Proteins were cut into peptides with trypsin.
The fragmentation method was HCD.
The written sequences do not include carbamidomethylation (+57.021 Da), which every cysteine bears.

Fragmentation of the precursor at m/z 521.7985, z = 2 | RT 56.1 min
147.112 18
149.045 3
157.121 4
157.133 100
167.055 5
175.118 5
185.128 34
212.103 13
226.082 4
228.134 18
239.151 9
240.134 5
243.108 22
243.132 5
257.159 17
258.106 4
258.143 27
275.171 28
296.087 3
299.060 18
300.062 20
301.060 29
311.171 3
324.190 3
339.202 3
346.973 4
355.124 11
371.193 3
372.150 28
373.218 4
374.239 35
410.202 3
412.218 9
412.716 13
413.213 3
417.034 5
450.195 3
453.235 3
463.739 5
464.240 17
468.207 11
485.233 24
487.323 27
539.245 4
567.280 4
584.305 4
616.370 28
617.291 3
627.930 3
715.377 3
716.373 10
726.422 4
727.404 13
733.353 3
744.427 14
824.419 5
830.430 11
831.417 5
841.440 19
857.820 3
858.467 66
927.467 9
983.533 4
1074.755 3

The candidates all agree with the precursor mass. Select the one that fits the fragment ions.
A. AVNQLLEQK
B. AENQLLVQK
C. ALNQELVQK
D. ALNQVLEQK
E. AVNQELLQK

Answer: C
Matched b and y ions per candidate: 3 for A, 4 for B, 8 for C, 6 for D and 3 for E.

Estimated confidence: almost certain, 99%
Annotated peaks: 147.112 y1, 157.133 a2, 185.128 b2, 228.134 internal LN, 243.108 internal NQ, 243.132 internal EL, 257.159 y2-18, 258.106 internal QE, 258.143 y2-17, 275.171 y2, 371.193 internal QEL, 372.150 internal NQE, 374.239 y3, 410.202 b4-17, 485.233 internal LNQE, 487.323 y4, 539.245 b5-17, 616.370 y5, 727.404 y6-17, 744.427 y6, 841.440 y7-17, 858.467 y7